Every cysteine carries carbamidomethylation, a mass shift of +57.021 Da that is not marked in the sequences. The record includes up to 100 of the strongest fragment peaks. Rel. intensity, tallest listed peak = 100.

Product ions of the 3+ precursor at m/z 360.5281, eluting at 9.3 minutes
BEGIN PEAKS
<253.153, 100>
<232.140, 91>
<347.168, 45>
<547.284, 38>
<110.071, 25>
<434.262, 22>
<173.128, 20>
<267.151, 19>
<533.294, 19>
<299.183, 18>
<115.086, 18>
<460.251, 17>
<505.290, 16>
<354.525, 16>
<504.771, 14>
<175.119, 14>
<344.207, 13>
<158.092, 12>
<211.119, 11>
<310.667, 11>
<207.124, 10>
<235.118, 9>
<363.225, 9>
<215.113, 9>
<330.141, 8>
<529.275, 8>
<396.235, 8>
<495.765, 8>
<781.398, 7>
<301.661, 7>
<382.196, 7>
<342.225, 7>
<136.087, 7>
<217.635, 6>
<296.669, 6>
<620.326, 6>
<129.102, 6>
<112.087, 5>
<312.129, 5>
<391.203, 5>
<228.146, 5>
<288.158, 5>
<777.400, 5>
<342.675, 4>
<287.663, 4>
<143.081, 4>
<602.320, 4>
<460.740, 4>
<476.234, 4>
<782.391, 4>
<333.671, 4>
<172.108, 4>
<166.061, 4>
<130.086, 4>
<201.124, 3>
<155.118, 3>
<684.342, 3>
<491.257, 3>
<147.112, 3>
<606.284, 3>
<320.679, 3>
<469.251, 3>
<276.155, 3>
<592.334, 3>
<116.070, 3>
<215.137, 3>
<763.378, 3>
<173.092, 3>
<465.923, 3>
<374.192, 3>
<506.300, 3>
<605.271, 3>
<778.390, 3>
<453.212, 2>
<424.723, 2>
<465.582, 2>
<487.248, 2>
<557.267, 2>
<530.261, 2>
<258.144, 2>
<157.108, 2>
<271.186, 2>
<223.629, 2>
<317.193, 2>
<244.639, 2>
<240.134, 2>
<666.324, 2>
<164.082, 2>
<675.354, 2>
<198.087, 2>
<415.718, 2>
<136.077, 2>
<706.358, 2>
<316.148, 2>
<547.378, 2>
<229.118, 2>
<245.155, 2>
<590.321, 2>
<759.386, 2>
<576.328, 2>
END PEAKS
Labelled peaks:
175.119: y1
232.140: y2
347.168: y3
460.251: y4
547.284: y5
684.342: y6
342.675: y6^2
781.398: y7
391.203: y7^2
469.251: y8^2
504.771: y9^2
143.081: b2
299.183: b3
396.235: b4
533.294: b5
267.151: b5^2
620.326: b6
310.667: b6^2
424.723: b8^2
157.108: y1-H2O
158.092: y1-NH3
215.113: y2-NH3
330.141: y3-NH3
529.275: y5-H2O
530.261: y5-NH3
333.671: y6-H2O^2
763.378: y7-H2O
382.196: y7-H2O^2
460.740: y8-NH3^2
495.765: y9-H2O^2
258.144: b5-H2O^2
602.320: b6-H2O
301.661: b6-H2O^2
415.718: b8-H2O^2
115.086: a2
271.186: a3
592.334: a6
354.525: parent-H2O^3
173.128: int. SI-CO
201.124: int. SI
207.124: int. PH-CO
228.146: int. AR
229.118: int. ID
235.118: int. PH
316.148: int. SID
453.212: int. HSID
110.071: imm H
112.087: imm R-NH3
Assignment: AARPHSIDGR, 0.99
PTMs: none
Theoretical neutral mass: 1078.5632 Da
Matched intensity: 63%
Cleavages seen: 9 of 9
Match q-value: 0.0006
Neutral mass: 1078.562 Da
Order taken from the database: none

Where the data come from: Sample species: Homo sapiens. Recorded for this sample: strain: IM-9; material: cells; genotype: overexpression of HA-PTTG1; treatment: anti-HA immunoprecipitation (bait HA-PTTG1); extract: anti-HA agarose immunoprecipitate, SDS-PAGE gel bands. Proteolysis: trypsin. Instrument = LTQ Orbitrap; fragmentation = HCD.